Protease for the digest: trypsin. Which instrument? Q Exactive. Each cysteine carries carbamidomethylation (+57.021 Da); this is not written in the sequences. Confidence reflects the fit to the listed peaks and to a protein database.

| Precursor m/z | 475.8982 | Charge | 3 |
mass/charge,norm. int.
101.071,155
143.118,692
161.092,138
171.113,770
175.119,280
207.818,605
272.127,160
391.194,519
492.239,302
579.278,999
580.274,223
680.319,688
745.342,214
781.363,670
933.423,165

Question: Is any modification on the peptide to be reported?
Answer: No, there is none to report.

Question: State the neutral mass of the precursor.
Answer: The calculation (m/z − 1.00728) × 3 returns 1424.673 Da.

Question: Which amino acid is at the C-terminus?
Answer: Arginine, i.e. R.

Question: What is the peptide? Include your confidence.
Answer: VATGQSTTTSTTDR (confidence 99%)

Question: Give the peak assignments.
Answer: {"imm(Q)": 101.071, "a2": 143.118, "b2": 171.113, "y1": 175.119, "y3": 391.194, "y4": 492.239, "y5": 579.278, "y6": 680.319, "y7": 781.363}

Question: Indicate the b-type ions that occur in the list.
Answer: b2.

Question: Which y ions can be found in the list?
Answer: y1, y3, y4, y5, y6 and y7.

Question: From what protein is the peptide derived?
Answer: Lysyl tRNA synthetase-like protein (RAM_08690, A0A9R0U739), residues 64 to 77.

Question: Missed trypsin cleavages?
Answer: Missed cleavages: none.